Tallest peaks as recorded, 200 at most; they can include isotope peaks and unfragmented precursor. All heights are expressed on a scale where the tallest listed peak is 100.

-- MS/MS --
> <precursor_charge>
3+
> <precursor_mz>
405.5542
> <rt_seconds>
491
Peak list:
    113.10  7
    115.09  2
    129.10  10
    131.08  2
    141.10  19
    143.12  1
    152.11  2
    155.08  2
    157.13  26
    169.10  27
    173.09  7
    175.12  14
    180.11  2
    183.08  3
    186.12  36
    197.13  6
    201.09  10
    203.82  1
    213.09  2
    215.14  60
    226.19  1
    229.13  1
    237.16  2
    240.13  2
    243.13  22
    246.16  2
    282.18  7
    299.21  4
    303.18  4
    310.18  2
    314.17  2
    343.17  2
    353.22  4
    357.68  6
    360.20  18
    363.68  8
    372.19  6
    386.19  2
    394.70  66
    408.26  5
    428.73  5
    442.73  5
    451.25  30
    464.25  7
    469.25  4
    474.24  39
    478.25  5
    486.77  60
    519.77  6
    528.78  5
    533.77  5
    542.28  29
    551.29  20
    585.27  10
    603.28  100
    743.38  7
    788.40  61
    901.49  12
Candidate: LEALK[+57.0215]ENGGAR
Probability correct: 90%
Theoretical neutral mass: 1213.6415 Da
Error: -0.6 ppm
Source protein: Apolipoprotein A-I (APOA1, P02647)
Protein positions: 202-212
Protein's organism: Homo sapiens
Peak annotations:
m/z 175.12: y(1)
m/z 246.16: y(2)
m/z 303.18: y(3)
m/z 360.20: y(4)
m/z 474.24: y(5)
m/z 603.28: y(6)
m/z 788.40: y(7)
m/z 394.70: y(7)^2
m/z 901.49: y(8)
m/z 451.25: y(8)^2
m/z 486.77: y(9)^2
m/z 551.29: y(10)^2
m/z 243.13: b(2)
m/z 314.17: b(3)
m/z 229.13: y(2)-NH3
m/z 343.17: y(4)-NH3
m/z 585.27: y(6)-H2O
m/z 386.19: y(7)-NH3^2
m/z 442.73: y(8)-NH3^2
m/z 478.25: y(9)-NH3^2
m/z 542.28: y(10)-H2O^2
m/z 215.14: a(2)
m/z 173.09: internal EA-CO
m/z 183.08: internal EA-H2O
m/z 201.09: internal EA
m/z 299.21: internal LK[+57.0215]

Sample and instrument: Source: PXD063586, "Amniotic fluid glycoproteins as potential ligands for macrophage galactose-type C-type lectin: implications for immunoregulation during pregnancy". The sample derives from Homo sapiens. The sample: material: amniotic fluid. Proteins were digested with trypsin. Acquired on Orbitrap Exploris 480.